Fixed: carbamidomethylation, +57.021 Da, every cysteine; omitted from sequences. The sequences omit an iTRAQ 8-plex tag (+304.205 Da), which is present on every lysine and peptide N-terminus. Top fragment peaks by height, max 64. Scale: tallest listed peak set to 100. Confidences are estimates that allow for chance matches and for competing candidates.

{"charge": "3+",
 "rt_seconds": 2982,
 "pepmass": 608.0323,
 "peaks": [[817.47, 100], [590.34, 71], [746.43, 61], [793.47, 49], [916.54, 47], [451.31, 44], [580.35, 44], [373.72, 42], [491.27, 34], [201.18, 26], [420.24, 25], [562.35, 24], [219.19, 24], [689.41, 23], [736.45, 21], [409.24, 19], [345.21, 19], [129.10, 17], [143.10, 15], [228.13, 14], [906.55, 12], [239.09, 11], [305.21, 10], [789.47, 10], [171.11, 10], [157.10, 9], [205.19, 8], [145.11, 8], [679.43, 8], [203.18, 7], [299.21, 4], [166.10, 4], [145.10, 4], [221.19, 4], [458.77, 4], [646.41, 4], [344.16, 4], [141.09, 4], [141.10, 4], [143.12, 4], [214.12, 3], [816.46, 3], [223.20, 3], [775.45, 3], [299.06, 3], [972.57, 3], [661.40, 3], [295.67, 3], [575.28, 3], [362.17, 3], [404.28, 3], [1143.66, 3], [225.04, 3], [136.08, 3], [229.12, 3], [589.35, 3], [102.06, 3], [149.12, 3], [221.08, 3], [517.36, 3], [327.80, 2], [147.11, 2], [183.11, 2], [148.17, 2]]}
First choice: DAVVGAVLGGVEK
Estimated probability: 99%
Runners-up: none in contention
Elemental formula: C67[13C]14H140N20[15N]2O24
Calculated monoisotopic mass: 1821.0821 Da
Share of listed intensity explained: 71%
Backbone bonds with an ion: 12 of 12
Taxon: Ctenopharyngodon idella
Measured neutral mass: 1821.075 Da
Interpreted peaks: 102.06 -> imm(E) | 129.10 -> internal VG-CO | 143.12 -> internal AV-CO | 157.10 -> internal VG | 171.11 -> internal AV | 214.12 -> internal GGV | 228.13 -> internal VGA | 229.12 -> internal VE | 305.21 -> intact tag | 420.24 -> b1 | 451.31 -> y1 | 491.27 -> b2 | 562.35 -> a3 | 580.35 -> y2 | 590.34 -> b3 | 679.43 -> y3 | 689.41 -> b4 | 736.45 -> y4 | 746.43 -> b5 | 775.45 -> y5-H2O | 789.47 -> a6 | 793.47 -> y5 | 817.47 -> b6 | 906.55 -> y6 | 916.54 -> b7 | 1143.66 -> b10

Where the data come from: Protease: trypsin. Instrument: Q Exactive.